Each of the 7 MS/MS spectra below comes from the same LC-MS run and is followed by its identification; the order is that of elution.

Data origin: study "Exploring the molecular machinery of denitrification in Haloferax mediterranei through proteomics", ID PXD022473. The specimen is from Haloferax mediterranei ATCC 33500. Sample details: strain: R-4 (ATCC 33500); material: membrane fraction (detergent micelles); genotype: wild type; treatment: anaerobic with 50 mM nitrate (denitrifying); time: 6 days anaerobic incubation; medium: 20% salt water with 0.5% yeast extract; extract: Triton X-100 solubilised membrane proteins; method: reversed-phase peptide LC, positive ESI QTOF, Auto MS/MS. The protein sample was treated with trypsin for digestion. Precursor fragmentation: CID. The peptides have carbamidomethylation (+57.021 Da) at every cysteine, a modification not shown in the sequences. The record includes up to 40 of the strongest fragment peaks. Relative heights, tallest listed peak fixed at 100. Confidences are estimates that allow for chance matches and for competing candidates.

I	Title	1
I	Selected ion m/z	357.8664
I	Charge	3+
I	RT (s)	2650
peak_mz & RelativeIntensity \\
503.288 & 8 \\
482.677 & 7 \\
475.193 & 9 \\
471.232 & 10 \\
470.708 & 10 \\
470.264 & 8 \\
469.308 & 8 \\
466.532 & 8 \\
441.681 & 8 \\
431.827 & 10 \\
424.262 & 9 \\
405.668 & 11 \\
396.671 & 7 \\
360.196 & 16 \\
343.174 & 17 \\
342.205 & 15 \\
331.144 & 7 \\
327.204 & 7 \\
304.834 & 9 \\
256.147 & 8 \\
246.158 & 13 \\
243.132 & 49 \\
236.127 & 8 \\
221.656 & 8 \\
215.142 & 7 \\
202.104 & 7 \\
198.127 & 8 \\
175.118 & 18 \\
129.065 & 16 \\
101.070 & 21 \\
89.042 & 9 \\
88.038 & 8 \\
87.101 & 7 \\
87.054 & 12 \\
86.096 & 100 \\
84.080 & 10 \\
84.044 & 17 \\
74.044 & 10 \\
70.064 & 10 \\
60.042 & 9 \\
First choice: LEILDQNAR (confident, 99%)
Mods: none; Explained intensity: 56%; Protein match: Catalase-peroxidase (perA, I3R5Q4); Measured neutral mass: 1070.577 Da; Residues the ladder does not order: L1-E2, D5-Q6
Peak labels: 175.12 = y1; 246.16 = y2; 360.20 = y3; 243.13 = b2; 469.31 = b4; 343.17 = y3-NH3; 471.23 = y4-NH3; 215.14 = a2; 84.04 = E-H2O immonium; 86.10 = L/I immonium; 87.05 = N immonium; 88.04 = D immonium; 101.07 = Q immonium; 87.10 = L/I immonium 13C

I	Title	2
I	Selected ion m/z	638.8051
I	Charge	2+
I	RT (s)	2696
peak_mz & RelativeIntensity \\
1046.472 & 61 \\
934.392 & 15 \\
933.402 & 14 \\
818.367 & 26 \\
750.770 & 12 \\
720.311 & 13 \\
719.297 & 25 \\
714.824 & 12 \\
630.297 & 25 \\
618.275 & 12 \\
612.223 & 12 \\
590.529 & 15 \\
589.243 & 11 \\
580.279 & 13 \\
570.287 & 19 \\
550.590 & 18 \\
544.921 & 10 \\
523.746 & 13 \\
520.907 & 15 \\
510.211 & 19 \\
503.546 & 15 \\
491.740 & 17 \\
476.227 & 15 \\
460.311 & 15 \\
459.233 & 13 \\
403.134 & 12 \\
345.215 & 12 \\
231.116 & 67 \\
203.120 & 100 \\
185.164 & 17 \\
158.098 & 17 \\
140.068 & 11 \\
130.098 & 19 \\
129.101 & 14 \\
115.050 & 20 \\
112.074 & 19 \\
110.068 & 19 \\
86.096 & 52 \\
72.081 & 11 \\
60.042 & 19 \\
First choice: MVLDVDEANDR (fairly confident, 90%)
Mods: none; Explained intensity: 45%; Protein match: Acetyltransferase (wecD, I3R7A3); Measured neutral mass: 1275.596 Da; Residues the ladder does not order: M1-V2, D6-R11
Peak labels: 719.30 = y6; 818.37 = y7; 933.40 = y8; 1046.47 = y9; 523.75 = y9++; 231.12 = b2; 459.23 = b4; 203.12 = a2; 72.08 = V immonium; 86.10 = L/I immonium

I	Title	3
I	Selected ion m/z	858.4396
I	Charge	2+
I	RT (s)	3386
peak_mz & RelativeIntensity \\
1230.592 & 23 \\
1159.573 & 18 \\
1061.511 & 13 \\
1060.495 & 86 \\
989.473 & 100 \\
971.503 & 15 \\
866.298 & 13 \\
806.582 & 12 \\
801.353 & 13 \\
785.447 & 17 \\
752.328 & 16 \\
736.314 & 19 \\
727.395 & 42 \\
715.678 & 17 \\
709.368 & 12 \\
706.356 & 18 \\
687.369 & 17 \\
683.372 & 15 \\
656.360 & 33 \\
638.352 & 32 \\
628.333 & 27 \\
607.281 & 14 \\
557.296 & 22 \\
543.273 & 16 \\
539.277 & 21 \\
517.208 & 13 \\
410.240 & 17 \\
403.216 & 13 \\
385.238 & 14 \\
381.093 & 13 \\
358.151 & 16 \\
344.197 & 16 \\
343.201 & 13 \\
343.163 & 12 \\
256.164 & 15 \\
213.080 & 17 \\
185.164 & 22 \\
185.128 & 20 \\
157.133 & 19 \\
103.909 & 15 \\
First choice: ALAETAVAPADVPGYDR (confident, 99%)
Mods: none; Explained intensity: 53%; Protein match: Molybdenum cofactor biosynthesis protein MoaA (moeA2, I3R6Z1); Measured neutral mass: 1714.865 Da; Residues the ladder does not order: A1-L2, E4-T5, P9-D11, P13-R17
Peak labels: 607.28 = y5; 706.36 = y6; 989.47 = y9; 1060.50 = y10; 1159.57 = y11; 1230.59 = y12; 185.13 = b2; 256.16 = b3; 557.30 = b6; 656.36 = b7; 727.40 = b8; 539.28 = b6-H2O; 638.35 = b7-H2O; 157.13 = a2

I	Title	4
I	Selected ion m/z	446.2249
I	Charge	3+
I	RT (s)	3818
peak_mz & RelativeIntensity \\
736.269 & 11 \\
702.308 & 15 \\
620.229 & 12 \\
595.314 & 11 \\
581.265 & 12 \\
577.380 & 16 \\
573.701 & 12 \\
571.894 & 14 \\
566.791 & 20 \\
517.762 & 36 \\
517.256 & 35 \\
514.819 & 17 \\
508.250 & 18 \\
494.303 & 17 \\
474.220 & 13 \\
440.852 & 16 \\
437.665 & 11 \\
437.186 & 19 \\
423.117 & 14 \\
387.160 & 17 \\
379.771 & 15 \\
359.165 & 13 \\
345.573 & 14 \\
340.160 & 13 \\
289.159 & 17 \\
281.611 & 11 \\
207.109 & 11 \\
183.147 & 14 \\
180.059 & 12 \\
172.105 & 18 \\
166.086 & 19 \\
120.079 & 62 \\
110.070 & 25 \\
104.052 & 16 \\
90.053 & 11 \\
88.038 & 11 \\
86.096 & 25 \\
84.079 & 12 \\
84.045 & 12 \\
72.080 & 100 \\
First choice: FGVPLSDALGHSH (fairly confident, 90%)
Mods: none; Explained intensity: 46%; Protein match: Uncharacterized protein (HFX_1000, I3R3A8); Measured neutral mass: 1335.653 Da; Residues the ladder does not order: F1-G2, P4-L9, G10-H13
Peak labels: 437.19 = y4; 517.26 = y10++; 566.79 = y11++; 508.25 = y10-H2O++; 72.08 = V immonium; 86.10 = L/I immonium; 88.04 = D immonium; 110.07 = H immonium; 120.08 = F immonium; 517.76 = y10++ 13C

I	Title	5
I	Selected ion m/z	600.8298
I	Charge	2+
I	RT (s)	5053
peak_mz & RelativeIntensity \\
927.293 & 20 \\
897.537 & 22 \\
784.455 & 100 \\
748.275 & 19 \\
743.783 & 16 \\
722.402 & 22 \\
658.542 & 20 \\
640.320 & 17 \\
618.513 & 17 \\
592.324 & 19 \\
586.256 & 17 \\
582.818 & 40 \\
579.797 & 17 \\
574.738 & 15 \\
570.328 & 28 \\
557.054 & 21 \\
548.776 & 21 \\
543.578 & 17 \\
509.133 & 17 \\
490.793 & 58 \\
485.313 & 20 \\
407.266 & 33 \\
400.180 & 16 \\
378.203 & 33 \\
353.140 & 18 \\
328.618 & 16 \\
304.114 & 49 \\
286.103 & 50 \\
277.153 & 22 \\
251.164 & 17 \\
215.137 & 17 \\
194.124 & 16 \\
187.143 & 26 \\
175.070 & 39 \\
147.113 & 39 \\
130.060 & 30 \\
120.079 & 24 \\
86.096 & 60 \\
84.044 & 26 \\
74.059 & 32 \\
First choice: DSTLTLYFIK (confident, 99%)
Mods: none; Explained intensity: 55%; Protein match: Nodulation protein (cysH, I3R3J2); Measured neutral mass: 1199.645 Da; Residues the ladder does not order: D1-T3, T5-L6, F8-I9
Peak labels: 147.11 = y1; 407.27 = y3; 570.33 = y4; 784.46 = y6; 897.54 = y7; 304.11 = b3; 490.79 = y8-H2O++; 286.10 = b3-H2O; 175.07 = a2; 592.32 = precursor-NH3++; 277.15 = int LY; 378.20 = int TLY; 74.06 = T immonium; 86.10 = L/I immonium; 120.08 = F immonium

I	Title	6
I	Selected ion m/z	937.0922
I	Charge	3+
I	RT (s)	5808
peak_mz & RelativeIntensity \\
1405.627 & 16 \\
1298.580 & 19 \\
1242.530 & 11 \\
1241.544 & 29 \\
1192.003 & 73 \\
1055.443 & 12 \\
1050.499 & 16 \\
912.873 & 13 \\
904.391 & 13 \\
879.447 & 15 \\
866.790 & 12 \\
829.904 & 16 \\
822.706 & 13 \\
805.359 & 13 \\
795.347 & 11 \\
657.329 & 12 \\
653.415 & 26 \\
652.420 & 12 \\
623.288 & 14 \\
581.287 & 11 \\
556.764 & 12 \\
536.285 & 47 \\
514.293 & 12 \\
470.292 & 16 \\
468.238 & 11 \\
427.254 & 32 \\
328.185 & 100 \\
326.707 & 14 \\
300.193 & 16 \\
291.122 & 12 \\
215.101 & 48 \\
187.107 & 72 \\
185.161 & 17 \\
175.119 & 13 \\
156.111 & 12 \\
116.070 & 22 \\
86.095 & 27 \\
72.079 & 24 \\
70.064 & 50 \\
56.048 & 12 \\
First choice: DVLVSADWVESHLDDFQSDDPTYR (fairly confident, 90%)
Mods: none; Explained intensity: 63%; Measured neutral mass: 2808.255 Da; Residues the ladder does not order: D1-V2, A6-D7, W8-V9, E10-D20, P21-Y23
Peak labels: 175.12 = y1; 536.29 = y4; 912.87 = y15++; 1055.44 = y17++; 1192.00 = y20++; 1241.54 = y21++; 215.10 = b2; 328.19 = b3; 427.25 = b4; 514.29 = b5; 904.39 = y15-NH3++; 187.11 = a2; 300.19 = a3; 70.06 = P immonium; 72.08 = V immonium; 86.10 = L/I immonium

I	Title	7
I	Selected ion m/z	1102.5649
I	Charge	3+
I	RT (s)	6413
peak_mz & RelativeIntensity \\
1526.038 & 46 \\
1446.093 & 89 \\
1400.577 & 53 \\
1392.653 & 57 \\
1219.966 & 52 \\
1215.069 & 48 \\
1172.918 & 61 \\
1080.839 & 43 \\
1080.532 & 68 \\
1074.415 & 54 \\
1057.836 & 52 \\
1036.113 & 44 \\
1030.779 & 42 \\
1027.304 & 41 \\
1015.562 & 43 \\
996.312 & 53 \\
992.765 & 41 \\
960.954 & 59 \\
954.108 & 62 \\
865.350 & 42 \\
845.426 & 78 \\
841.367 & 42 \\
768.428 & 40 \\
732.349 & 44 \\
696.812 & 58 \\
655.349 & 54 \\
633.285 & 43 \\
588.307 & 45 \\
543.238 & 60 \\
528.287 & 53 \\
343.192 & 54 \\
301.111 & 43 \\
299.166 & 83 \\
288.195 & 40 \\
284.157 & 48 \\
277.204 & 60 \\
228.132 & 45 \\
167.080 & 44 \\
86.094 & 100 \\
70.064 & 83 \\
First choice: ALNAWVLPHQAAIPSVSSAFEDGVIVDDDLR (fairly confident, 90%)
Mods: none; Explained intensity: 34%; Protein match: FMN reductase (ssuE1, I3R8J6); Measured neutral mass: 3304.673 Da; Residues the ladder does not order: A1-N3, A4-V6, P8-I13, P14-A19, F20-V24, L30-R31
Peak labels: 288.20 = y2; 633.29 = y5; 732.35 = y6; 845.43 = y7; 1392.65 = y12; 960.95 = y18++; 299.17 = b3; 655.35 = b6; 768.43 = b7; 284.16 = int PSV; 70.06 = P immonium; 86.09 = L/I immonium